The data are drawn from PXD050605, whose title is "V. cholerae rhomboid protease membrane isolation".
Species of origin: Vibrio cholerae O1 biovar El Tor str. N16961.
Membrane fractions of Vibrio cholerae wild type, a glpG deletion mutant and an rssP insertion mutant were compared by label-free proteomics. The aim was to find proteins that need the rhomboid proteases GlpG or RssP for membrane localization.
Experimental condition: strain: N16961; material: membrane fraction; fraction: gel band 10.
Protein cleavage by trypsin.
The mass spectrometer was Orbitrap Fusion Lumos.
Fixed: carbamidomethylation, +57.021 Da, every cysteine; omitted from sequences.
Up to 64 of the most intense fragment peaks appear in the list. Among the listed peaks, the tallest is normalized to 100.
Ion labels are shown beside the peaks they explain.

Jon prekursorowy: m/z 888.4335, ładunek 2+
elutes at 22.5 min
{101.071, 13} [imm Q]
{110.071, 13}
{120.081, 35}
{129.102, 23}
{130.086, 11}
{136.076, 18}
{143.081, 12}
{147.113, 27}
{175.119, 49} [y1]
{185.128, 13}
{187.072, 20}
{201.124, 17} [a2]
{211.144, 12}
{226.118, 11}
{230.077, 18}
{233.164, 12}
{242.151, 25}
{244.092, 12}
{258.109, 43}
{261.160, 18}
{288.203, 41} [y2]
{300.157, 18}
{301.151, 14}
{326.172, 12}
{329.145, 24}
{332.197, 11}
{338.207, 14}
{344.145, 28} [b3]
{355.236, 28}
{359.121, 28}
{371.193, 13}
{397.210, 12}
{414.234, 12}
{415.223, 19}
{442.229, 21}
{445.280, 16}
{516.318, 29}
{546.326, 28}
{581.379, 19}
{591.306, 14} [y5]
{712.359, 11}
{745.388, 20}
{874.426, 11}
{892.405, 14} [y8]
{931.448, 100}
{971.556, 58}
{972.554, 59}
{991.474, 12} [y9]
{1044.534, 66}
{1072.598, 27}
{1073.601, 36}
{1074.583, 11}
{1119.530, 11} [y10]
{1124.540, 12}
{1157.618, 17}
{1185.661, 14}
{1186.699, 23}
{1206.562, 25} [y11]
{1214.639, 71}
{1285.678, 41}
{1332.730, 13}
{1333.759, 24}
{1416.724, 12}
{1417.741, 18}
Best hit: IDDLLSQVEGDSSELR - 0.90
Molecular formula: C73H122N20O31 | Calculated mass: 1774.8585 Da | Error: -3.4 ppm | Cleavages seen: 8 of 15 | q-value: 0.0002 | Protein: Protein phosphatase CheZ (cheZ, A5F6J8) | Position in protein: 135-150 | Organism: Vibrio cholerae | Neutral mass: 1774.852 Da